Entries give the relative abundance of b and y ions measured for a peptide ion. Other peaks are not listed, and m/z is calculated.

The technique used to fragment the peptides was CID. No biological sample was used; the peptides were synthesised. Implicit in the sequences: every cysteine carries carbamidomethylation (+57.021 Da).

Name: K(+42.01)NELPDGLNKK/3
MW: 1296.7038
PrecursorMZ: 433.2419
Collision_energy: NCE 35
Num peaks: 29
143.081 7 b2++
147.113 3 y1+
195.129 1 y3++
207.603 1 b3++
251.671 5 y4++
264.145 2 b4++
275.208 1 y2+
280.182 100 y5++
285.156 35 b2+
312.671 2 b5++
337.695 7 y6++
370.185 2 b6++
386.222 64 y7++
389.251 26 y3+
414.198 54 b3+
442.764 15 y8++
502.335 4 y4+
507.285 45 y9++
512.259 2 b9++
527.282 78 b4+
559.356 25 y5+
564.306 43 y10++
576.306 7 b10++
674.383 14 y6+
739.362 15 b6+
771.436 24 y7+
796.384 5 b7+
884.520 2 y8+
909.468 1 b8+

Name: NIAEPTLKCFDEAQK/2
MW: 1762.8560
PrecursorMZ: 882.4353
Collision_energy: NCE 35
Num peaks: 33
275.171 2 y2+
299.171 6 b3+
346.208 6 y3+
428.214 8 b4+
475.251 25 y4+
513.240 1 y8++
569.782 2 y9++
590.278 5 y5+
626.314 1 b6+
645.313 1 b11++
668.832 50 y11++
709.835 2 b12++
733.353 10 y12++
737.346 7 y6+
739.398 5 b7+
745.353 3 b13++
768.872 44 y13++
809.383 2 b14++
825.414 8 y14++
867.493 4 b8+
897.377 21 y7+
1025.472 21 y8+
1027.524 3 b9+
1138.556 6 y9+
1174.593 4 b10+
1239.604 5 y10+
1289.620 29 b11+
1336.657 100 y11+
1418.662 8 b12+
1465.699 10 y12+
1489.699 6 b13+
1536.736 13 y13+
1617.758 4 b14+

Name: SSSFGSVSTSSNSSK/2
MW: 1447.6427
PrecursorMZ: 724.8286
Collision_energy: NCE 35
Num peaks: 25
234.145 1 y2+
321.177 3 y3+
409.172 2 b4+
435.220 5 y4+
448.720 3 y9++
466.193 3 b5+
522.252 12 y5+
553.225 4 b6+
594.281 14 y12++
609.284 22 y6+
637.797 22 y13++
652.294 13 b7+
681.313 2 y14++
710.332 26 y7+
739.326 2 b8+
797.364 100 y8+
840.373 2 b9+
896.432 27 y9+
927.405 2 b10+
983.464 17 y10+
1040.485 33 y11+
1128.480 2 b12+
1187.554 6 y12+
1215.512 1 b13+
1274.586 2 y13+

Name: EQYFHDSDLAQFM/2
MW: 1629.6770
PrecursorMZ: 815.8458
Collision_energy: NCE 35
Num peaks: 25
258.108 3 b2+
297.127 39 y2+
425.185 16 y3+
496.222 14 y4+
532.229 1 y9++
568.240 7 b4+
603.757 14 b10++
605.763 2 y10++
609.307 6 y5+
667.786 55 b11++
687.295 4 y11++
705.299 9 b5+
724.333 9 y6+
741.320 100 b12++
751.324 4 y12++
907.358 5 b7+
926.392 1 y8+
1022.385 13 b8+
1063.451 4 y9+
1135.469 54 b9+
1206.506 59 b10+
1210.520 4 y10+
1334.565 88 b11+
1373.583 6 y11+
1481.633 1 b12+

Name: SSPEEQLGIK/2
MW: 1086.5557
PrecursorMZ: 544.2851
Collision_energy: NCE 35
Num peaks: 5
457.253 100 y8++
500.769 1 y9++
687.404 1 y6+
913.499 6 y8+
941.457 2 b9+

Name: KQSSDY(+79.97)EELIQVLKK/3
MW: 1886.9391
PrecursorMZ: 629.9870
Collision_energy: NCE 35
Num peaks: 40
216.116 3 b4++
244.184 4 y4++
257.161 8 b2+
275.208 7 y2+
308.213 4 y5++
344.193 3 b3+
364.755 9 y6++
388.292 9 y3+
395.144 1 b6++
421.297 13 y7++
431.225 2 b4+
459.666 2 b7++
485.818 7 y8++
487.360 19 y4+
524.187 9 b8++
546.252 8 b5+
550.340 4 y9++
580.729 12 b9++
615.419 60 y5+
637.271 4 b10++
671.855 11 y10++
701.300 9 b11++
728.503 40 y6+
729.368 23 y11++
750.835 17 b12++
772.884 15 y12++
789.281 9 b6+
807.377 18 b13++
816.400 100 y13++
841.587 14 y7+
880.429 17 y14++
918.324 10 b7+
970.630 5 y8+
1047.367 24 b8+
1099.672 2 y9+
1160.451 22 b9+
1273.535 7 b10+
1401.593 2 b11+
1500.662 2 b12+
1613.746 2 b13+

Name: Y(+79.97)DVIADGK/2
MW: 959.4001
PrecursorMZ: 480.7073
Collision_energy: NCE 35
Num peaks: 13
147.113 2 y1+
204.134 11 y2+
319.161 25 y3+
359.064 14 b2+
390.198 100 y4+
458.132 47 b3+
503.282 64 y5+
571.216 47 b4+
602.351 25 y6+
642.253 16 b5+
717.378 4 y7+
757.280 10 b6+
814.302 4 b7+

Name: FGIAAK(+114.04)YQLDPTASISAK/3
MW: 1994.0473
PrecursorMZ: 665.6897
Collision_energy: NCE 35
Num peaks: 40
205.097 3 b2+
253.153 1 y5++
288.671 1 y6++
305.182 6 y3+
318.181 18 b3+
339.195 2 y7++
387.721 70 y8++
389.218 19 b4+
418.266 4 y4+
433.232 4 b7++
445.235 12 y9++
460.255 22 b5+
497.261 14 b8++
501.777 5 y10++
505.298 9 y5+
553.803 23 b9++
565.806 11 y11++
576.335 20 y6+
611.317 100 b10++
647.338 84 y12++
659.843 4 b11++
677.383 11 y7+
702.393 32 b6+
710.367 3 b12++
745.886 5 b13++
768.407 29 y13++
774.436 95 y8+
789.402 10 b14++
803.925 34 y14++
839.444 86 y15++
845.944 6 b15++
865.457 12 b7+
889.463 51 y9+
895.986 10 y16++
924.978 16 b17++
993.515 9 b8+
1002.547 18 y10+
1106.599 4 b9+
1130.605 2 y11+
1221.626 15 b10+

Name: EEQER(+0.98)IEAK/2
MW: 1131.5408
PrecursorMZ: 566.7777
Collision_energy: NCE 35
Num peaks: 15
218.150 29 y2+
230.642 1 y4++
259.092 5 b2+
347.193 100 y3+
387.151 2 b3+
437.735 23 y7++
460.277 77 y4+
516.194 3 b4+
617.362 36 y5+
673.279 3 b5+
746.404 27 y6+
786.363 6 b6+
874.463 13 y7+
915.405 7 b7+
986.443 4 b8+

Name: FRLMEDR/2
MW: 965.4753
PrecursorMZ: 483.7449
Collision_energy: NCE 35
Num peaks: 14
175.119 50 y1+
290.146 78 y2+
304.177 10 b2+
339.176 1 b5++
396.689 5 b6++
410.211 7 y6++
417.261 6 b3+
419.188 7 y3+
548.301 12 b4+
550.229 12 y4+
663.313 41 y5+
677.344 100 b5+
792.371 77 b6+
819.414 2 y6+

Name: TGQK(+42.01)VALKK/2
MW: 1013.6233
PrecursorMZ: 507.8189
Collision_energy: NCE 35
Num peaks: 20
147.113 13 y1+
159.076 4 b2+
275.208 39 y2+
287.135 8 b3+
314.177 4 b6++
364.755 2 y6++
370.719 5 b7++
388.292 36 y3+
428.784 49 y7++
434.766 3 b8++
457.241 100 b4+
459.329 83 y4+
556.309 31 b5+
558.397 64 y5+
627.346 34 b6+
728.503 77 y6+
740.430 59 b7+
856.561 14 y7+
868.525 24 b8+
913.583 4 y8+

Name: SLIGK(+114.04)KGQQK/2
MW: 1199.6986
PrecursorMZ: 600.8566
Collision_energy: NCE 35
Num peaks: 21
201.123 11 b2+
275.171 4 y2+
314.207 5 b3+
371.229 6 b4+
403.230 1 y3+
415.746 7 y6++
444.257 48 y7++
460.251 31 y4+
463.775 4 b8++
500.799 100 y8++
527.804 7 b9++
557.341 10 y9++
588.346 28 y5+
613.367 13 b5+
741.462 14 b6+
798.483 5 b7+
830.484 9 y6+
887.506 46 y7+
926.542 16 b8+
1000.590 11 y8+
1054.600 14 b9+